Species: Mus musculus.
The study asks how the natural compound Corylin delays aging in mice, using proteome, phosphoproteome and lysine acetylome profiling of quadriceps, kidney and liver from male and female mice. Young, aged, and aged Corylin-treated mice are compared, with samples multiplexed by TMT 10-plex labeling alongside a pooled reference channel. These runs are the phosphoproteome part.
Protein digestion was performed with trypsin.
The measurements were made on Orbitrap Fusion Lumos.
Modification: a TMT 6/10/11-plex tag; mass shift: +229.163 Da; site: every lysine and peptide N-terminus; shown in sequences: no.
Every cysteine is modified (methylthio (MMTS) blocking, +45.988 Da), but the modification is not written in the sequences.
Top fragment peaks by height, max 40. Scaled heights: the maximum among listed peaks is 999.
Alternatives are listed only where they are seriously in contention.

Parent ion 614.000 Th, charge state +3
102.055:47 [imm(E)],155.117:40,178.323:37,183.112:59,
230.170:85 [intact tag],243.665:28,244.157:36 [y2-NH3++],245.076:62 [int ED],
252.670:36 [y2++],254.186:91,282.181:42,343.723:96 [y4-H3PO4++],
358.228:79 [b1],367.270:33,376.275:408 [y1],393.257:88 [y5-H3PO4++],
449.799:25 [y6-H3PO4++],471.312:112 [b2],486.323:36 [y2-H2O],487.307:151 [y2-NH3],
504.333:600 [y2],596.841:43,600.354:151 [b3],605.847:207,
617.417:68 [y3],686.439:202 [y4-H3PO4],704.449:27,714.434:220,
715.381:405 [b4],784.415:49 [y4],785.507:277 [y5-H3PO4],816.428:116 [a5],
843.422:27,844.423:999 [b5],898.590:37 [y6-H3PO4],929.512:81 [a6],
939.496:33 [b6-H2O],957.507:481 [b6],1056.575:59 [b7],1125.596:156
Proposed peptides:
  QLEDELVS(ph)LQK	very strong, 99%
Mods: phosphorylation on S8; Calculated monoisotopic mass: 1838.9796 Da; Matched intensity: 83%; Bonds covered: 10 of 10; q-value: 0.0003; Taxon: Mus musculus; Neutral mass: 1838.978 Da; Residues the ladder does not order: none